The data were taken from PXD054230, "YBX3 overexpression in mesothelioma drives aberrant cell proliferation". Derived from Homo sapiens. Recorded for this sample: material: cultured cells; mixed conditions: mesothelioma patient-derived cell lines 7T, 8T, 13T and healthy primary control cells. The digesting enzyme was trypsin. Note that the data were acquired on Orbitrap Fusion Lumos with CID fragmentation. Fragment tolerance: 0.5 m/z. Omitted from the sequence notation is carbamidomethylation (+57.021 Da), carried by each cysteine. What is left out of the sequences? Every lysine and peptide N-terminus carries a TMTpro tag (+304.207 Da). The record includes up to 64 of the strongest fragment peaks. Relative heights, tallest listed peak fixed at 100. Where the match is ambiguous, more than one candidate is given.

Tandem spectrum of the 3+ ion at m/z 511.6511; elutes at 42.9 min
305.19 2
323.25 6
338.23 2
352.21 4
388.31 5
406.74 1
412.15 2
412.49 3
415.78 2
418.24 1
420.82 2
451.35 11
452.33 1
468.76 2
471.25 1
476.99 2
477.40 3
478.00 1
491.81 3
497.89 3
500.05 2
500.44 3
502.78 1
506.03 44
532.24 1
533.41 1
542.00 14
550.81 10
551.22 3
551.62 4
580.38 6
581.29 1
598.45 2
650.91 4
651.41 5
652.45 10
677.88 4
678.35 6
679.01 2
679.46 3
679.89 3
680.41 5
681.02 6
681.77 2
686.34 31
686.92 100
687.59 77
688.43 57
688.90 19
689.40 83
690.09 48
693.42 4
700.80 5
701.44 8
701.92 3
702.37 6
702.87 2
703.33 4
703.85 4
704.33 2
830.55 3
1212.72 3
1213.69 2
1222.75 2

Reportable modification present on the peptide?
No, none.

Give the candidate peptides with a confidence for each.
IREHLEK - very likely; LREHIEK - long shot
The sequence fits with Ile and with Leu.

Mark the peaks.
parent-H2O 3+ (506.03), b3-NH3 (686.34), b6 2+ (542.00), y1 (451.35), y2 (580.38), b3 2+ (352.21), y3 (693.42), y4 (830.55), b5 2+ (477.40), b4 2+ (420.82), y2 M+1 (581.29), y1 M+1 (452.33)

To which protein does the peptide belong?
Keratin, type I cytoskeletal 18 (KRT18, P05783), residues 112 to 118; the same sequence is also encoded elsewhere (other genes: 1).

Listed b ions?
b3, b4, b5 and b6.

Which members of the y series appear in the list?
y1, y2, y3 and y4.